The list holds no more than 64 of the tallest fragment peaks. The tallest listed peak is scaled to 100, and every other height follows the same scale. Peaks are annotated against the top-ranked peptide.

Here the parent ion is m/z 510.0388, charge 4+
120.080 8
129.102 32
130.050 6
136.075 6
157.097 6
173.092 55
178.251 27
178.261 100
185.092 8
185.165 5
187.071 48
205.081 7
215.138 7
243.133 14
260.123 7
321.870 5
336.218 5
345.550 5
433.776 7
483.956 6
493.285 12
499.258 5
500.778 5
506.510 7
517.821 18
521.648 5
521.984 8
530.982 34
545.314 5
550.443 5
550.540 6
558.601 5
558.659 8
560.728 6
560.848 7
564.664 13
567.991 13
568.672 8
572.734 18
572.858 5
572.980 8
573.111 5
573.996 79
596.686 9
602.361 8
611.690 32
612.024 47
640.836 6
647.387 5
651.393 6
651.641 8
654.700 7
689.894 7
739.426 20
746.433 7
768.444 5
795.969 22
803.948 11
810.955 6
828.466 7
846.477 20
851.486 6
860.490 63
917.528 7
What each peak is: 205.081 [y2] | 185.092 [b2] | 689.894 [b13++] | 739.426 [b14++] | 493.285 [b14+++] | 795.969 [b15++] | 530.982 [b15+++] | 860.490 [b16++] | 573.996 [b16+++] | 611.690 [b17+++] | 654.700 [b18+++] | 187.071 [y2-H2O] | 851.486 [b16-H2O++] | 157.097 [a2] | 612.024 [b17+++ iso1]
Best hit: SPSPKRATKKEPAVLELEG
Confidence: very likely
PTMs: none
Chemical formula: C89H153N25O29
Mass error: -0.2 ppm
Explained intensity: 42%
Bonds covered: 7 of 18
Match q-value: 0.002
Precursor neutral mass: 2036.126 Da

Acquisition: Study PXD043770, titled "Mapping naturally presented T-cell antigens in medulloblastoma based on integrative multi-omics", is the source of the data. Source species: Homo sapiens. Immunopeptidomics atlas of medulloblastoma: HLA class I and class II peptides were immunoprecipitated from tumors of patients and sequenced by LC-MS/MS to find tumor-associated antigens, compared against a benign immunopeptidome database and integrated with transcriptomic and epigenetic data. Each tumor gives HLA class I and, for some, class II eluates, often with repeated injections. Tissue lysed in CHAPS buffer; HLA-I (W6/32) and HLA-II (Tü39/L243) immunoaffinity purification, TFA elution, ultrafiltration; some ZipTip C18 desalted, others direct injection; label-free DDA on Orbitrap Fusion Lumos. Recorded for this sample: material: brain tumor tissue; clinical group: medulloblastoma; extract: HLA class II immunoprecipitation (Tü39 and L243). Which protease was used? None; the peptides were measured undigested. The measurements used Orbitrap Fusion Lumos as the mass spectrometer and HCD for fragmentation.